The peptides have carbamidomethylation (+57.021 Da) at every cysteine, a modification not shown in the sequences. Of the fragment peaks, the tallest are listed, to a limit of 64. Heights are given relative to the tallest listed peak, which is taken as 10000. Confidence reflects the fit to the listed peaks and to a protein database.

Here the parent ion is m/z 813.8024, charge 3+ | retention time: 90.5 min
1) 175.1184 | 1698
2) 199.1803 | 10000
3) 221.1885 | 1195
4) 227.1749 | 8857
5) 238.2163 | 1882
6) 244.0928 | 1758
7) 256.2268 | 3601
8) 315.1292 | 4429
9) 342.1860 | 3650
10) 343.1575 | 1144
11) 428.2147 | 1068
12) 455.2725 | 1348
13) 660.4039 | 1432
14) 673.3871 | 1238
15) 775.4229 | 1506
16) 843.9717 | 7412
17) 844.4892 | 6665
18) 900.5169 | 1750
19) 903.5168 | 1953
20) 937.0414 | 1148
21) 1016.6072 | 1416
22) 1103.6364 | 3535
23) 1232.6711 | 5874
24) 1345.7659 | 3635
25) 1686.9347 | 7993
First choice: LLVDQALPMLIESLKDSSVIVR [99%]
Elemental formula: C109H191N27O33S
Explained intensity: 82%
Species: Dreissena polymorpha
Measured neutral mass: 2438.385 Da
Order not shown by the fragments: V3-A6, P8-L10, S17-V21
Explained peaks:
1) 175.1184 | 1698 = y1
2) 199.1803 | 10000 = a2
3) 221.1885 | 1195 = unassigned
4) 227.1749 | 8857 = b2
5) 238.2163 | 1882 = unassigned
6) 244.0928 | 1758 = int. DQ
7) 256.2268 | 3601 = unassigned
8) 315.1292 | 4429 = int. DQA
9) 342.1860 | 3650 = int. LPM
10) 343.1575 | 1144 = int. VDQ
11) 428.2147 | 1068 = int. DQAL
12) 455.2725 | 1348 = unassigned
13) 660.4039 | 1432 = y6
14) 673.3871 | 1238 = y12 2+
15) 775.4229 | 1506 = y7
16) 843.9717 | 7412 = y15 2+
17) 844.4892 | 6665 = unassigned
18) 900.5169 | 1750 = y16 2+
19) 903.5168 | 1953 = y8
20) 937.0414 | 1148 = unassigned
21) 1016.6072 | 1416 = y9
22) 1103.6364 | 3535 = y10
23) 1232.6711 | 5874 = y11
24) 1345.7659 | 3635 = y12
25) 1686.9347 | 7993 = y15

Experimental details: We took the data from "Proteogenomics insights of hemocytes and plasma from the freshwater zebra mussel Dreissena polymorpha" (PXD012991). Species of origin: Dreissena polymorpha. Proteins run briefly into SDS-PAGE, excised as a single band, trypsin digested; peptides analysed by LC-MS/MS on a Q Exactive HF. enzyme=trypsin.